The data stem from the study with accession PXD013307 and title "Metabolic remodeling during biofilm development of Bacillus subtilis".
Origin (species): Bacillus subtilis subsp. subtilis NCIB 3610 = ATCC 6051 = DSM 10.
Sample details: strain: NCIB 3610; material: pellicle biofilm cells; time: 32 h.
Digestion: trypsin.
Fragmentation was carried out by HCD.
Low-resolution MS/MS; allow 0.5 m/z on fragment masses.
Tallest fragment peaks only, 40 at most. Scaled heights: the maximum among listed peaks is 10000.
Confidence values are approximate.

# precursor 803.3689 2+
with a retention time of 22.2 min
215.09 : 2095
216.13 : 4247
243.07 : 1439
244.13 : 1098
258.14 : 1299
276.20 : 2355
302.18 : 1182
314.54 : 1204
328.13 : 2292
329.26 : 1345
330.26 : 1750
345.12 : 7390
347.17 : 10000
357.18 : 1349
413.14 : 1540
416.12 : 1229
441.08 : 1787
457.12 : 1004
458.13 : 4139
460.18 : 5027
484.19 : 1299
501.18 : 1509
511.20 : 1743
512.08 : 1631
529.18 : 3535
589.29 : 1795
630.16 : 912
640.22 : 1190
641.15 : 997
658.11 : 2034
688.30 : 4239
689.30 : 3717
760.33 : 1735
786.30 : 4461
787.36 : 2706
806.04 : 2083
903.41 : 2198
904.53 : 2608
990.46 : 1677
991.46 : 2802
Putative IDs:
  SQGEDVSPDSNIETK: 85%
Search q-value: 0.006; Species: Bacillus subtilis; Measured neutral mass: 1604.723 Da; Order not fixed by the main ion series: S1-Q2, G3-V6, P8-K15
Assignments: 216.13: b2; 903.41: y8; 990.46: y9